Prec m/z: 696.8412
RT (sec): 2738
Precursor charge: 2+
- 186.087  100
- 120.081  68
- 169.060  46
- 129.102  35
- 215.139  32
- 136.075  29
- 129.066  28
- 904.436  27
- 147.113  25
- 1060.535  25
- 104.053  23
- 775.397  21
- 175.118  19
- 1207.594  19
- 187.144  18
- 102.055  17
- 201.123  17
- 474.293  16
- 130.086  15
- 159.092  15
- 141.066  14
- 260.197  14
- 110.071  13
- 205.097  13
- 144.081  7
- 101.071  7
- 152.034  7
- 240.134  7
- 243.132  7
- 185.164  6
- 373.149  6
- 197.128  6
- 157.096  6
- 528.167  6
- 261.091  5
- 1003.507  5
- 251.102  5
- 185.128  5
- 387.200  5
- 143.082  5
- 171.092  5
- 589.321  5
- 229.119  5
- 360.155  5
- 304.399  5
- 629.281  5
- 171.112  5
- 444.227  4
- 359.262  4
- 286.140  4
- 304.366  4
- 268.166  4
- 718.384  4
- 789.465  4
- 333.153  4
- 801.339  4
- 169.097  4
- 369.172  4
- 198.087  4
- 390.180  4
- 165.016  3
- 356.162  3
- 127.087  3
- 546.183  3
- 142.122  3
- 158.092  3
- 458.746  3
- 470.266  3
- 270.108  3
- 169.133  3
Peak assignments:
- immonium Q, 101.07
- immonium E, 102.06
- immonium F, 120.08
- y1-H2O, 129.10
- y1-NH3, 130.09
- y1, 147.11
- internal GV, 157.10
- a2, 158.09
- immonium W, 159.09
- b2-NH3, 169.06
- b2, 186.09
- internal VE-CO, 201.12
- internal FG, 205.10
- internal VE, 229.12
- y2, 260.20
- internal GVE, 286.14
- b3, 333.15
- y3, 359.26
- b4-NH3, 373.15
- b4, 390.18
- y4, 474.29
- internal EWDD, 546.18
- y5, 589.32
- y6, 775.40
- y7, 904.44
- y8, 1003.51
- y9, 1060.54
- y10, 1207.59
Suggested sequence: GQFGVEWDDVLK
Certainty: confident
Precursor mass error: -3.1 ppm; Intensity explained: 61%; Bond coverage: 10 of 11; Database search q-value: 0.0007; From protein: Nucleoside-diphosphate kinase (PCOR1329_LOCUS18876, A0ABN9RCM9); Order not shown by the fragments: G1-Q2

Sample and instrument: Material from Prorocentrum donghaiense was analysed. Conditions of this sample: material: cells (field phytoplankton); setting: coastal sea, dinoflagellate bloom area; extract: tryptic peptides, high-pH reversed-phase fraction. Proteins were proteolysed with trypsin. The mass spectrometer used was Q Exactive HF, with HCD as the fragmentation method.